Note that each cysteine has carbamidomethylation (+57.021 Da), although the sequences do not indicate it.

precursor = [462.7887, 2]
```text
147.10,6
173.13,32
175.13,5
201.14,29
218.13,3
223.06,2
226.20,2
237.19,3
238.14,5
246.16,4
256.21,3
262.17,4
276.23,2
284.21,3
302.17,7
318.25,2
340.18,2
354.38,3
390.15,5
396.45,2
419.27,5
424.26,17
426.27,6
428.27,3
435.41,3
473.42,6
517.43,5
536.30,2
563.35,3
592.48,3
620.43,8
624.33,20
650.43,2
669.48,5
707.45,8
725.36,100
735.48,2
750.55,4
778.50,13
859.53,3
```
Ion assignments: 147.10 y1, 218.13 y2, 473.42 y5, 237.19 y5(2+), 669.48 y7, 256.21 b2, 620.43 b6, 707.45 b7, 778.50 b8, 201.14 y2-NH3, 238.14 b2-H2O, 424.26 a4
Possible sequences:
* RVPVPASAK: 99%
Formula: C41H73N13O11 | Monoisotopic mass: 923.5553 Da | Intensity explained: 31% | Backbone bonds with an ion: 5 of 8 | Residues whose order the peaks leave open: R1-V2, P3-V4, P5-A6

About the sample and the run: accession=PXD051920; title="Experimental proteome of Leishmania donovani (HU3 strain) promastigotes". organism=Leishmania donovani. Mid-log promastigotes lysed in SDS/urea buffer; S-Trap trypsin digestion or short-run SDS-PAGE in-gel digestion with trypsin or chymotrypsin; C18 desalting; nanoLC (180 min gradient, C18) on LTQ-Orbitrap Velos Pro, top-20 DDA with dynamic exclusion. The sample: strain: HU3; material: promastigote cells; time: mid-logarithmic growth phase; medium: RPMI with 10% fetal bovine serum and hemin. Digestion: trypsin. Spectra were acquired on LTQ Orbitrap Velos. Expect fragment mass errors of up to 0.5 m/z.